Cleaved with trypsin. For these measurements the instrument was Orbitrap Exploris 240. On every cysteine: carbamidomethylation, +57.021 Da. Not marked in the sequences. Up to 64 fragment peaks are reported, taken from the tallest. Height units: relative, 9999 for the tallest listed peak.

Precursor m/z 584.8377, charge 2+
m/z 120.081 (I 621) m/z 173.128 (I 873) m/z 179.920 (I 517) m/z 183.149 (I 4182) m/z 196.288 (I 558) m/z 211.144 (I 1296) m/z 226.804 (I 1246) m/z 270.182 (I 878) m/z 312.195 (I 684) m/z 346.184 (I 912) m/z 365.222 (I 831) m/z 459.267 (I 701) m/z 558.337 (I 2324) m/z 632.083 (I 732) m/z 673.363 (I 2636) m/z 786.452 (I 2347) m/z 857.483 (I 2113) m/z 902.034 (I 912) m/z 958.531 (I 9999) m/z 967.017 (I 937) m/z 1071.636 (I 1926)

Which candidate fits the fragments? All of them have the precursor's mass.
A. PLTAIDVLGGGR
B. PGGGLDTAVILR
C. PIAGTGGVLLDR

A
Count of matched b and y ions: 9 for A, 1 for B and 4 for C.

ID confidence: almost certain
Interpreted peaks: 183.149 (a(2)), 211.144 (b(2)), 270.182 (int VLG), 312.195 (b(3)), 346.184 (y(4)), 365.222 (b(4)-18), 459.267 (y(5)), 558.337 (y(6)), 673.363 (y(7)), 786.452 (y(8)), 857.483 (y(9)), 958.531 (y(10))